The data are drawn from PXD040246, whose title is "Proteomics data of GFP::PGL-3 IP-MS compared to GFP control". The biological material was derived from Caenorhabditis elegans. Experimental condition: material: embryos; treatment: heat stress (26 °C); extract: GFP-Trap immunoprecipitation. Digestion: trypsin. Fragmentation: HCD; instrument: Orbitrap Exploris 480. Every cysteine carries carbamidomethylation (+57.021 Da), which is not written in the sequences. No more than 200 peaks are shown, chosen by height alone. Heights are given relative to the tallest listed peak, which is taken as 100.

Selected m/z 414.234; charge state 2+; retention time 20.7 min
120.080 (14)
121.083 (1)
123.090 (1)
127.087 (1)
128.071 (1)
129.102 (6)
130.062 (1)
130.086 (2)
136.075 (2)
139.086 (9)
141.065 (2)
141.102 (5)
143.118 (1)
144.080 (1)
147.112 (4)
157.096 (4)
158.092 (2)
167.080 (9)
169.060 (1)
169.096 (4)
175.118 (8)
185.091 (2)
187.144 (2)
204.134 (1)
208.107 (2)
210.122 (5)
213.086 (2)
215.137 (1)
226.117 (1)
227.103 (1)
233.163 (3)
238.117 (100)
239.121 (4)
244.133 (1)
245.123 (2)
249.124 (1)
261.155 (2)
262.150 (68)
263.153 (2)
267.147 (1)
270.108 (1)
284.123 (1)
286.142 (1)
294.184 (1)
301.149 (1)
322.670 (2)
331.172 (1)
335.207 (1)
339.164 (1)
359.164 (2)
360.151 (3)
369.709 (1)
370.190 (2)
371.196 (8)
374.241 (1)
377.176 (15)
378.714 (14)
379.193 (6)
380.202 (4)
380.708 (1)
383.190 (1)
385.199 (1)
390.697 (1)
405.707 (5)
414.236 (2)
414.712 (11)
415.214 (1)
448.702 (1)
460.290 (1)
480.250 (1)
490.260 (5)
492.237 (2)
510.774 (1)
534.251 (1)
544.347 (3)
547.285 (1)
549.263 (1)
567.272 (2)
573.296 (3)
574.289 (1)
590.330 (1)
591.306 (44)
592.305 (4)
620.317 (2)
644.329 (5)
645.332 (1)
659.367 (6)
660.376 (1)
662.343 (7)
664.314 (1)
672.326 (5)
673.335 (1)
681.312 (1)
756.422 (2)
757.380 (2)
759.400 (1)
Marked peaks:
- 147.112: y1 +K
- 261.155: y2 +N
- 374.241: y3 +L
- 544.347: y5 +GL
- 659.367: y6 +D
- 756.422: y7 +P
- 378.714: y7 2+
- 169.096: b2 +AP
- 284.123: b3 +D
- 129.102: y1-H2O
- 130.086: y1-NH3
- 369.709: y7-H2O 2+
- 141.102: a2
- 414.236: p 2+
- 660.376: y6 isotope
Proposed peptide: APDGLLNK - 90%
Explained intensity: 11%
Observed mass: 826.453 Da